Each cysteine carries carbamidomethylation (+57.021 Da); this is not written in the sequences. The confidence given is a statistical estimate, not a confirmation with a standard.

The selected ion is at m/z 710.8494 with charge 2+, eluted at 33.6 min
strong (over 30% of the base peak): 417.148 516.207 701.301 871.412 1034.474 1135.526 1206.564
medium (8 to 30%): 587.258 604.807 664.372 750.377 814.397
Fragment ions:
y3 417.148
y5 587.258
y6 701.301
y7 814.397
y8 871.412
y9 1034.474
y10 1135.526
y11 1206.564
Hits:
- TLATYGINAVCTH | 99%
Modifications: only the fixed ones
Theoretical neutral mass: 1419.6816 Da
Precursor error: +1.8 ppm
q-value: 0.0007
Neutral mass: 1419.684 Da
Peptide ends: one end was not made by the enzyme
Order not shown by the fragments: T1-L2, A9-V10, C11-H13

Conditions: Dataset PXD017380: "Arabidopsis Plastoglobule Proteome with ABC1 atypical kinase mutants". The sample is from Arabidopsis thaliana. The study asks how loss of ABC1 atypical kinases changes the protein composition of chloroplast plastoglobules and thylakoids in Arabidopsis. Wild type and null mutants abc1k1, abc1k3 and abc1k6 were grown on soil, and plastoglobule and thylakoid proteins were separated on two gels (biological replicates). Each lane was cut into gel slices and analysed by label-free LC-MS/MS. The sample: strain: Col-0; time: 2.5 weeks growth; medium: soil, 16 hour photoperiod. The proteins underwent trypsin digestion. Instrument for these spectra: Q Exactive.